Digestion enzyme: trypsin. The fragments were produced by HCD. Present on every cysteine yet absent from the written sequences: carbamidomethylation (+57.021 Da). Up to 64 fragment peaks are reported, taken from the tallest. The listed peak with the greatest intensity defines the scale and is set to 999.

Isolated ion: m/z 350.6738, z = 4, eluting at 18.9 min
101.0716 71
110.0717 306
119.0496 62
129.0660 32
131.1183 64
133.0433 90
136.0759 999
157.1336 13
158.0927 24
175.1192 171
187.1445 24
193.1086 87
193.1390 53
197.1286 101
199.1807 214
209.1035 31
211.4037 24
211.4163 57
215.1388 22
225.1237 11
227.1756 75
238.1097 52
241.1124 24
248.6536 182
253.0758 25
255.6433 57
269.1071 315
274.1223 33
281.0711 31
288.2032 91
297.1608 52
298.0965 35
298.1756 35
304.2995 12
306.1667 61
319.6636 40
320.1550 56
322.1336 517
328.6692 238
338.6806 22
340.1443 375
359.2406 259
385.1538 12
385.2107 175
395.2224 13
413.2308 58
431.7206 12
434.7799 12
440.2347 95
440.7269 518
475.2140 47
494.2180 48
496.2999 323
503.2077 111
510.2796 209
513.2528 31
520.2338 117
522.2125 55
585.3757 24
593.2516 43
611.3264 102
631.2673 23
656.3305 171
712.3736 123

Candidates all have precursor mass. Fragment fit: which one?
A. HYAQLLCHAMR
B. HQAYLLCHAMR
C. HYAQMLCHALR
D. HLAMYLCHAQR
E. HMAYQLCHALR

Option E, HMAYQLCHALR.

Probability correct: 0.99
Annotated peaks: imm Q (101.0716), imm H (110.0717), imm C(cam) (133.0433), imm Y (136.0759), y1-NH3 (158.0927), y1 (175.1192), int. HA (209.1035), a2 (241.1124), y4++ (248.6536), b2 (269.1071), int. LC (274.1223), y2 (288.2032), int. CH (298.0965), y5-NH3++ (320.1550), b3-H2O (322.1336), y5++ (328.6692), b3 (340.1443), y3 (359.2406), y6++ (385.2107), y7-NH3++ (440.7269), a4 (475.2140), y4 (496.2999), b4 (503.2077), b5 (631.2673), y5 (656.3305)